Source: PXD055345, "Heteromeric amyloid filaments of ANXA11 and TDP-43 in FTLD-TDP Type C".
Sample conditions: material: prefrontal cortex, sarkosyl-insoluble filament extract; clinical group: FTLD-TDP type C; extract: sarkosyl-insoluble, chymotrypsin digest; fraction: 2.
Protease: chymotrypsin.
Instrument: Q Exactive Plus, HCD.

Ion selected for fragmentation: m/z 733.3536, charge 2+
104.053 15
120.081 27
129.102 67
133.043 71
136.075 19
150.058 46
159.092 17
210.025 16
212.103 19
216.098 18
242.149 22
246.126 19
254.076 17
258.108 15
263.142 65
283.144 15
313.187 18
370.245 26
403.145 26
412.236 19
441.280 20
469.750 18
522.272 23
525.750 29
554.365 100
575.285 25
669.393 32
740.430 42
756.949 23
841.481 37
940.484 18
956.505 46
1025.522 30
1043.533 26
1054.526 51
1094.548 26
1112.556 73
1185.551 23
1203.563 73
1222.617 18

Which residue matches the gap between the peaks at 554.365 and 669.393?
A difference of 115.028 is observed; it matches aspartate (D), residue mass 115.027.

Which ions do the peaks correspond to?
104.05 = immonium M, 133.04 = immonium C(cam), 150.06 = y(1), 242.15 = internal-IQ, 263.14 = y(2), 313.19 = internal-IQA, 370.25 = b(3), 403.15 = internal-DATD, 412.24 = b(8)-H2O++, 441.28 = b(4), 469.75 = b(9)-H2O++, 522.27 = b(10)++, 554.37 = b(5), 669.39 = b(6), 740.43 = b(7), 841.48 = b(8), 956.51 = b(9), 1025.52 = b(10)-H2O, 1043.53 = b(10), 1185.55 = b(11)-H2O, 1203.56 = b(11)

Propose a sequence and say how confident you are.
KIQAIDATDSC[+57.0215]IM (confidence 99%)

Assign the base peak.
The peak at m/z 554.365 is assigned to b(5), which represents the first 5 residues (KIQAI), charge 1+.

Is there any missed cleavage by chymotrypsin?
None were missed.

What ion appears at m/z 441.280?
The peak at m/z 441.280 belongs to b(4), i.e. the first 4 residues (KIQA), charge 1+.

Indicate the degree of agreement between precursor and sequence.
Referenced to the computed m/z of 733.3549, the error is -1.8 ppm.